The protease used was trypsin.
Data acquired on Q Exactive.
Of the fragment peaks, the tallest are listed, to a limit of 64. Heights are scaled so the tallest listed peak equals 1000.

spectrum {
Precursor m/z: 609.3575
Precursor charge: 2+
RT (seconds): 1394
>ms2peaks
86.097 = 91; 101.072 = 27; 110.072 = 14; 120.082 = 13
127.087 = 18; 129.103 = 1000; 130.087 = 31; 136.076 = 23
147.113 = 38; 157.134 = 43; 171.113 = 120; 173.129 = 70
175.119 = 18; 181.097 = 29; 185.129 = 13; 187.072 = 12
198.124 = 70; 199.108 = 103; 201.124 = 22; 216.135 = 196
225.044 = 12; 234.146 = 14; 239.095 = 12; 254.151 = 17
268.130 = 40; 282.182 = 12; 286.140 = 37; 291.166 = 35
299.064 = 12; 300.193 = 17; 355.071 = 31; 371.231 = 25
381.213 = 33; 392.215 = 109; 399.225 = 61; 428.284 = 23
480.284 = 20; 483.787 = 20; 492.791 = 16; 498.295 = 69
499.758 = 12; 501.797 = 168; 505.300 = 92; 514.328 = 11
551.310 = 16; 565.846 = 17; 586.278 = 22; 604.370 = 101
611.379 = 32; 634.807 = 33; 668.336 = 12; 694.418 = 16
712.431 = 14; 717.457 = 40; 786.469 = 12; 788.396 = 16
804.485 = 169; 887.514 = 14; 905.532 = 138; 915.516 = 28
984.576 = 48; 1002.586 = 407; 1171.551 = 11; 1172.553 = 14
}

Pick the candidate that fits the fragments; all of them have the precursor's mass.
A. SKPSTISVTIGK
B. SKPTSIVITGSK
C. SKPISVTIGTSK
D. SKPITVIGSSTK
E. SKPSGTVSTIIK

SKPTSIVITGSK (B). Match counts for b and y ions: 8 for A, 15 for B, 11 for C, 6 for D and 6 for E.

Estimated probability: 99%
Fragment assignments: 147.113 is y1; 234.146 is y2; 291.166 is y3; 392.215 is y4; 505.300 is y5; 604.370 is y6; 717.457 is y7; 804.485 is y8; 905.532 is y9; 1002.586 is y10; 501.797 is y10^2; 565.846 is y11^2; 216.135 is b2; 984.576 is b10; 492.791 is b10^2; 129.103 is y1-18; 130.087 is y1-17; 786.469 is y8-18; 887.514 is y9-18; 198.124 is b2-18; 199.108 is b2-17; 483.787 is b10-18^2; 173.129 is int(SI-28); 201.124 is int(SI); 268.130 is int(PTS-18); 282.182 is int(SIV-18); 286.140 is int(PTS); 300.193 is int(SIV); 371.231 is int(VITG); 399.225 is int(PTSI); 498.295 is int(PTSIV); 611.379 is int(PTSIVI); 86.097 is immonium L/I